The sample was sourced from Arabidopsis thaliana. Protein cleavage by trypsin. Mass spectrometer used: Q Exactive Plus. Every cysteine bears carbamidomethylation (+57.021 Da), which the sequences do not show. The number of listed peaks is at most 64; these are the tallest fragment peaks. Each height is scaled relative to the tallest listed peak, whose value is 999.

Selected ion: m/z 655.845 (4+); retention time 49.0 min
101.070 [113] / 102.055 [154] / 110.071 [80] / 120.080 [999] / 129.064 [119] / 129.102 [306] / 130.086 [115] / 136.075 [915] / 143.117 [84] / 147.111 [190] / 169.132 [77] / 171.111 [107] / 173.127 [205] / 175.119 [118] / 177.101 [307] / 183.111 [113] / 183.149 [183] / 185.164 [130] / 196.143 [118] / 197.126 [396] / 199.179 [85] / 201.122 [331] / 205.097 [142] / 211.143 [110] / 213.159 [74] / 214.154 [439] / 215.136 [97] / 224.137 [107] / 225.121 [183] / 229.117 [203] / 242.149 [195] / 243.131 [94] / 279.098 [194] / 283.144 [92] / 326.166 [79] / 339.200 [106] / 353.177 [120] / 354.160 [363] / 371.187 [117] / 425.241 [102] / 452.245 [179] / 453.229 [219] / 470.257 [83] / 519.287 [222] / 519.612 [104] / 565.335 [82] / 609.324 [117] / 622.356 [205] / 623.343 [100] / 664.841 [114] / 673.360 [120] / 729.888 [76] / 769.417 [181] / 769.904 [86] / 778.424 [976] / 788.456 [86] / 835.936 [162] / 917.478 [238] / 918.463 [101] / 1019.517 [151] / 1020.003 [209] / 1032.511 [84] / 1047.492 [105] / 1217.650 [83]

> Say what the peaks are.
101.070 a1
102.055 Imm-E
120.080 Imm-F
129.102 y1-H2O
130.086 y1-NH3
136.075 Imm-Y
143.117 LG-CO internal
147.111 y1
171.111 LG internal
173.127 SL-CO internal
177.101 GF-CO internal
183.111 SL-H2O internal
183.149 PL-CO internal
185.164 VL-CO internal
201.122 SL internal
205.097 GF internal
211.143 PL internal
213.159 VL internal
214.154 a2
215.136 y4-NH3²⁺
224.137 b2-H2O
225.121 b2-NH3
229.117 EV internal
242.149 b2
243.131 IE internal
279.098 YD internal
339.200 PLQ internal
353.177 b3-H2O
354.160 b3-NH3
371.187 b3
452.245 y8²⁺
453.229 b4-NH3
470.257 b4
519.287 y14³⁺
565.335 b5-H2O
609.324 y11²⁺
622.356 b6-H2O
623.343 b6-NH3
664.841 y12-NH3²⁺
673.360 y12²⁺
729.888 y13²⁺
769.417 b7-H2O
769.904 y14-NH3²⁺
778.424 y14²⁺
788.456 y7
835.936 y15²⁺
917.478 y16²⁺
1019.517 y18²⁺
1217.650 y11

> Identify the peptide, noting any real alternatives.
QIEVLGFYDPLQGKEDADRVSLK (high, 99%)

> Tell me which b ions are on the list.
b2, b3 and b4.

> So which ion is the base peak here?
m/z 120.080 corresponds to Imm-F, i.e. the immonium ion of phenylalanine.